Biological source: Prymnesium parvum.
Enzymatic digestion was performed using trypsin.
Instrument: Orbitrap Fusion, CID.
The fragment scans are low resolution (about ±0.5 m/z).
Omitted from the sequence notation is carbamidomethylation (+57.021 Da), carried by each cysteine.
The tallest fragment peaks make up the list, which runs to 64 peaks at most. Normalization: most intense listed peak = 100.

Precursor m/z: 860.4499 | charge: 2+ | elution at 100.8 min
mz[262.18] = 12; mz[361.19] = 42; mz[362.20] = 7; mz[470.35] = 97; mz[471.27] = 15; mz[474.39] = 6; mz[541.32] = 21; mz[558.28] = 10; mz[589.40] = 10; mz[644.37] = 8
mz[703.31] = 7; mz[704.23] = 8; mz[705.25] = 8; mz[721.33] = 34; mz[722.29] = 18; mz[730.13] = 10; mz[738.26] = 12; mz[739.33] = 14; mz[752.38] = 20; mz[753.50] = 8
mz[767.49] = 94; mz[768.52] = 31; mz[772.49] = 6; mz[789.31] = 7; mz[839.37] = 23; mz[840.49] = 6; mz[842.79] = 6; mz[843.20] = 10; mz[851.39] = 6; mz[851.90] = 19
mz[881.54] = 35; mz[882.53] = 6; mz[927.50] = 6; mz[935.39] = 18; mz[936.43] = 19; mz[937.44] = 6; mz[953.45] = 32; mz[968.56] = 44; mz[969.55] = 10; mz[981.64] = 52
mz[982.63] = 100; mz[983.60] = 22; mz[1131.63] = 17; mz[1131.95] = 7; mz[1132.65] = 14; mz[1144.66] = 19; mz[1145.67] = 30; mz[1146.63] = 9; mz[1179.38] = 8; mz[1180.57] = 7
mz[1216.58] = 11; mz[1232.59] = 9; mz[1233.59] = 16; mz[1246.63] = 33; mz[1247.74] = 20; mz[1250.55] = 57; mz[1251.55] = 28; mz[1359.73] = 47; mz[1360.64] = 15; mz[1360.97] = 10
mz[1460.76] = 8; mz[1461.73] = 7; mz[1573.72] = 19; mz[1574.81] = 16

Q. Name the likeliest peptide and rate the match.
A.
#1 NFVLDYSNPEAPILK	0.99

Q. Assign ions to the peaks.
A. 470.35 is y4; 541.32 is y5; 767.49 is y7; 881.54 is y8; 968.56 is y9; 1131.63 is y10; 1246.63 is y11; 1359.73 is y12; 730.13 is y13^2; 262.18 is b2; 361.19 is b3; 474.39 is b4; 589.40 is b5; 752.38 is b6; 839.37 is b7; 953.45 is b8; 1250.55 is b11; 1460.76 is b13; 1573.72 is b14; 935.39 is b8-18; 936.43 is b8-17; 1232.59 is b11-18; 1233.59 is b11-17; 851.39 is p-18^2; 362.20 is b3+i; 471.27 is y4+i; 753.50 is b6+i; 768.52 is y7+i; 840.49 is b7+i; 882.53 is y8+i; 937.44 is b8-17+i; 969.55 is y9+i; 1247.74 is y11+i; 1251.55 is b11+i; 1360.64 is y12+i; 1461.73 is b13+i; 1574.81 is b14+i

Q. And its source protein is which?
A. 6-phosphogluconolactonase (AB1Y20_000042, A0AB34K882), residues 312 to 326.

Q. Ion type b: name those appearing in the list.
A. b2, b3, b4, b5, b6, b7, b8, b11, b13 and b14.

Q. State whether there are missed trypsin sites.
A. Count: 0.